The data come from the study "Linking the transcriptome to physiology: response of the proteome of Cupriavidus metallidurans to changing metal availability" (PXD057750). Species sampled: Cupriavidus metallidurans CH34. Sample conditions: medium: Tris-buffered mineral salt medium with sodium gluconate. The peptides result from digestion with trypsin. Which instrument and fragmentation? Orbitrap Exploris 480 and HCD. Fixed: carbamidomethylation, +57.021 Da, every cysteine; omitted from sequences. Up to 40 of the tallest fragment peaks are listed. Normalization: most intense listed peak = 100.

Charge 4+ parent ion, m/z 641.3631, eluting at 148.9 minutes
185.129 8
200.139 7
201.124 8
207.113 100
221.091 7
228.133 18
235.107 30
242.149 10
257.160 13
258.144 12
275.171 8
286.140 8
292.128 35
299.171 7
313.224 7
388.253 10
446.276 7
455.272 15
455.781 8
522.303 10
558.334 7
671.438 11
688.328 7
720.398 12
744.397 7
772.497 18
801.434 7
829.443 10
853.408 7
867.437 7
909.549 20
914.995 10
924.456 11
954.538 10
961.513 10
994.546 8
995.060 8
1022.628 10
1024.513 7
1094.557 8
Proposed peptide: AYGLGIADDKN[-17.0265]GVAVILHTVAILQK
Probability: 0.35
Alternative assignments: none in contention
Fragment ions:
mz,ion
207.113,a2
292.128,b3
235.107,b2
909.549,y8
228.133,GLG internal
772.497,y7
455.272,y8(2+)
257.160,y2-18
258.144,y2-17
671.438,y6
242.149,LQ internal
1022.628,y9
388.253,y3
994.546,y19(2+)
201.124,TV internal
275.171,y2
185.129,IA internal
446.276,y8-18(2+)
221.091,YG internal